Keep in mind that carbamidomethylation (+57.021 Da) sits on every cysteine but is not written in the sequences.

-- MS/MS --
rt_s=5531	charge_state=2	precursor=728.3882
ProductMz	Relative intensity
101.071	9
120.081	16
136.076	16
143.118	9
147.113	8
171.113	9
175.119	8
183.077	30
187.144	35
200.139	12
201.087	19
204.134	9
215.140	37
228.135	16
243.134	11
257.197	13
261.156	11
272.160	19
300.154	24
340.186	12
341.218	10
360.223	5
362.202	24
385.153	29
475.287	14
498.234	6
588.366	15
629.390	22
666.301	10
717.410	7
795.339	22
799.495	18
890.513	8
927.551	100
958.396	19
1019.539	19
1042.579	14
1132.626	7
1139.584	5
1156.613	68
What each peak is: 147.11 = y1 | 261.16 = y2 | 362.20 = y3 | 475.29 = y4 | 588.37 = y5 | 717.41 = y6 | 927.55 = y8 | 1042.58 = y9 | 1156.61 = y10 | 201.09 = b2 | 300.15 = b3 | 1139.58 = y10-NH3 | 183.08 = b2-H2O | 272.16 = a3 | 143.12 = int AV-CO | 171.11 = int AV | 187.14 = int LT-CO | 215.14 = int LT | 243.13 = int LE | 340.19 = int PLE
Call: [+42.0106]-SAVNDPLELLTNK
Assignment confidence: almost certain
Formula: C63H106N16O23
Theoretical neutral mass: 1454.7617 Da
Intensity explained: 63%
Bonds covered: 10 of 12
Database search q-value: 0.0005
Organism: Drosophila melanogaster
Neutral mass: 1454.762 Da
Residues the ladder does not order: S1-A2, P6-L7

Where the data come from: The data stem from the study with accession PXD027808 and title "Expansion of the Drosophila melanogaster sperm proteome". The origin of the sample is Drosophila melanogaster. Recorded for this sample: strain: w1118; material: sperm from seminal vesicles; time: 7 days old; medium: cornmeal medium. Proteins were proteolysed with trypsin. For these measurements the instrument was Q Exactive.